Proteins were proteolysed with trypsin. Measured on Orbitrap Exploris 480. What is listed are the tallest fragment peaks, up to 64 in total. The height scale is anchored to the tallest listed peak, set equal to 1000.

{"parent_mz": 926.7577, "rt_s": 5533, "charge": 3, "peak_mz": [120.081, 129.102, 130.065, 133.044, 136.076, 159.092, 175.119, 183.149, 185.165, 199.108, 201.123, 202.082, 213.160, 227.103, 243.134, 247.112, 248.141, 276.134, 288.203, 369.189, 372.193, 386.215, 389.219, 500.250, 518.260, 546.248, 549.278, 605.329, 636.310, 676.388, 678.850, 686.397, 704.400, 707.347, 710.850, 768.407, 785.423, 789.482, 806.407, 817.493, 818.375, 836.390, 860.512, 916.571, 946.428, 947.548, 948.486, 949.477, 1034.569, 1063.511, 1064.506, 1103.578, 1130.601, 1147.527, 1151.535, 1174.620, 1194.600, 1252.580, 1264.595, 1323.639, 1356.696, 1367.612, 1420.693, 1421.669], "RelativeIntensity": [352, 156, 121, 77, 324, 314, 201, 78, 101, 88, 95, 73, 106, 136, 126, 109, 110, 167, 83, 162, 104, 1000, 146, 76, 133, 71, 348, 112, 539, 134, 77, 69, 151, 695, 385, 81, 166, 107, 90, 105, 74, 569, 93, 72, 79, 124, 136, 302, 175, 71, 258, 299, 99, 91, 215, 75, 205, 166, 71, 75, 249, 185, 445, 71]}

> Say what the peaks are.
175.119 (y1 +R); 386.215 (y4 +PGG); 549.278 (y5 +Y); 636.310 (y6 +S); 707.347 (y7 +A); 836.390 (y8 +E); 949.477 (y9 +L); 1064.506 (y10 +D); 1151.535 (y11 +S); 1252.580 (y12 +T); 1367.612 (y13 +D); 276.134 (b2 +QF); 389.219 (b3 +L); 518.260 (b4 +E); 785.423 (b7 +GPL); 948.486 (b8 +Y); 1063.511 (b9 +D); 1264.595 (b11 +SN); 369.189 (y4-NH3); 818.375 (y8-H2O); 372.193 (b3-NH3); 500.250 (b4-H2O); 248.141 (a2); 202.082 (int SN); 243.134 (int LE); 120.081 (immonium F); 136.076 (immonium Y)

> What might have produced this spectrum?
QFLEGPLYDSNFDTSDLEASYPGGR (confidence 99%)

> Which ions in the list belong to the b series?
b2, b3, b4, b7, b8, b9 and b11.

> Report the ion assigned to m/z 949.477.
The peak at m/z 949.477 is assigned to y9, which represents the last 9 residues (LEASYPGGR), charge 1+.

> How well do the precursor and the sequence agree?
The m/z should be 926.7558 in theory, so the error is +2.0 ppm.

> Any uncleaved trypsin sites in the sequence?
No.